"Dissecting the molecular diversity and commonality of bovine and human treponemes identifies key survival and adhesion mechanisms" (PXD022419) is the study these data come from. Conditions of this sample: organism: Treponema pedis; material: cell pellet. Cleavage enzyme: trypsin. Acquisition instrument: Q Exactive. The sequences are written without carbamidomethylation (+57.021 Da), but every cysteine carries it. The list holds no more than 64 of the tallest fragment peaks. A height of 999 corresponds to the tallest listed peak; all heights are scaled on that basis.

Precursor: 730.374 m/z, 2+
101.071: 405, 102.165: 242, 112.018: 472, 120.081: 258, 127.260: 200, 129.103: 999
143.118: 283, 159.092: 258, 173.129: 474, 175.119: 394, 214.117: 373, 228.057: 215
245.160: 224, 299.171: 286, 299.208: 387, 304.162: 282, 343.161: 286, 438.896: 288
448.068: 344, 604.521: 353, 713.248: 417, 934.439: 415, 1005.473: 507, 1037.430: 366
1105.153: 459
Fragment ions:
- Imm-Q, 101.071
- a2+, 129.103
- y1+, 175.119
- b3+, 214.117
- int GLQ, 299.171
- y2+, 304.162
- y8+, 934.439
- y9+, 1005.473
Hits:
1) GVGLQAATELSEER, probability 90%
Modifications: none
Molecular formula: C60H102N18O24
Calculated monoisotopic mass: 1458.7314 Da
Share of listed intensity explained: 40%
Protein: DNA polymerase III subunit alpha (dnaE, S5ZTB4)
Residues: 835-848